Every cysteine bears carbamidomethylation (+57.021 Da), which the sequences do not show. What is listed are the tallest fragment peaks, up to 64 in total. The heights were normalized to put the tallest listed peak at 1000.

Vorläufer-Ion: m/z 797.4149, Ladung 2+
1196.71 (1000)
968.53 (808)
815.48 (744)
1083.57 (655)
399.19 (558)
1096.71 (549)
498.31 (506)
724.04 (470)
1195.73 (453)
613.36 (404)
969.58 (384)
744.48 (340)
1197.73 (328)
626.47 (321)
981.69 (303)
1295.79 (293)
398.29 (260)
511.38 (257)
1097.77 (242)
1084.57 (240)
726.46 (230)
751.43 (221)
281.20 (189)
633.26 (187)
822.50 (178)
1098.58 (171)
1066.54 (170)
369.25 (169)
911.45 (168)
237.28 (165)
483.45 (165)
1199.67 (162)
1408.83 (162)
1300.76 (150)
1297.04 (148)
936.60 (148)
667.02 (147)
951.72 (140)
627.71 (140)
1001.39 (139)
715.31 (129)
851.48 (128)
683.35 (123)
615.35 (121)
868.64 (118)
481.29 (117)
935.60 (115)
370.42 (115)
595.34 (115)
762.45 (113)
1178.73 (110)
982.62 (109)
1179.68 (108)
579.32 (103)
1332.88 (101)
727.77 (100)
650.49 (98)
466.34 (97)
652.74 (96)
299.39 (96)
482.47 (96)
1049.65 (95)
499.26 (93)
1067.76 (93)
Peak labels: y(3) +HNE (399.19) | y(4) +V (498.31) | y(5) +D (613.36) | y(6) +I (726.46) | y(8) +NA (911.45) | y(9) +G (968.53) | y(10) +D (1083.57) | y(11) +I (1196.71) | y(12) +V (1295.79) | y(13) +L (1408.83) | b(3) +GKL (299.39) | b(4) +V (398.29) | b(5) +I (511.38) | b(6) +D (626.47) | b(7) +G (683.35) | b(9) +NA (868.64) | b(10) +I (981.69) | b(11) +D (1096.71) | b(12) +V (1195.73) | b(13) +H (1332.88) | b(13) 2+ (667.02) | b(14) 2+ +N (724.04) | y(4)-NH3 (481.29) | y(5)-H2O (595.34) | y(10)-NH3 (1066.54) | b(3)-H2O (281.20) | b(9)-NH3 (851.48) | b(12)-NH3 (1178.73) | a(5) (483.45) | y(4) isotope (499.26) | y(9) isotope (969.58) | b(10) isotope (982.62) | y(10) isotope (1084.57) | b(11) isotope (1097.77) | y(11) isotope (1197.73)
Peptide: GKLVIDGNAIDVHNE [very strong]
Precursor mass error: -0.4 ppm
Matched intensity: 69%
Protein: Glyceraldehyde-3-phosphate dehydrogenase 1 (tdh1, P78958)
Taxon: Schizosaccharomyces pombe
Termini: one end was not made by the enzyme
Residues the ladder does not order: G1-K2, N8-A9

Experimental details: The sample is from Schizosaccharomyces pombe OY26. Conditions of this sample: strain: oy26; material: whole cell lysate; extract: in-gel digest with GluC. Enzyme used for proteolysis: Glu-C. Mass spectrometer: LTQ Orbitrap Elite. Fragmentation method: CID. Fragment m/z values are accurate only to about 0.5.